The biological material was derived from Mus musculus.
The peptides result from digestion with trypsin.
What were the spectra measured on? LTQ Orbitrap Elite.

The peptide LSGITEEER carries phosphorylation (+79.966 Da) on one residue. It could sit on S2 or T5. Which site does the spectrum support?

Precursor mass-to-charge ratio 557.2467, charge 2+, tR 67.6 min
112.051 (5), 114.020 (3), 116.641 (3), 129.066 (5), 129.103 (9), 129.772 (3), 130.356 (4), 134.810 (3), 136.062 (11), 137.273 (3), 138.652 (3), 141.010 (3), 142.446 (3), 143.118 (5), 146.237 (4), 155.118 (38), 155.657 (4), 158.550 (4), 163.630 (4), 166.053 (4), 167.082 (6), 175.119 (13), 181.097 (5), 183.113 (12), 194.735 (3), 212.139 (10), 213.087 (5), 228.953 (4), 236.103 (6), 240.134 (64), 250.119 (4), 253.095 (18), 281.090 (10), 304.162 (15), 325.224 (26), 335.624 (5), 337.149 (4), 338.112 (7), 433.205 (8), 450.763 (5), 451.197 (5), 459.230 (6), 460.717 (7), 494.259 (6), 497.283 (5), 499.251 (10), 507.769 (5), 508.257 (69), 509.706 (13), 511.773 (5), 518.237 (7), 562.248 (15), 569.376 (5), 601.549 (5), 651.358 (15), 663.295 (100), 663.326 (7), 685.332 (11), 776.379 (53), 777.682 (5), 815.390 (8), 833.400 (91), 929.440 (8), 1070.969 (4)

Localization to S2 is in line with y5+ at 663.295, y6+ at 776.379 and y7+ at 833.400; localization to T5 is not. The site of modification is S2; the peptide is LS(+79.97)GITEEER.

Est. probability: 99%
Annotated peaks:
175.119 y1+
304.162 y2+
433.205 y3+
562.248 y4+
663.295 y5+
776.379 y6+
833.400 y7+
281.090 b2+
338.112 b3+
451.197 b4+
815.390 y7-H2O+
183.113 b2-H3PO4+
240.134 b3-H3PO4+
253.095 a2+
508.257 p-H3PO4++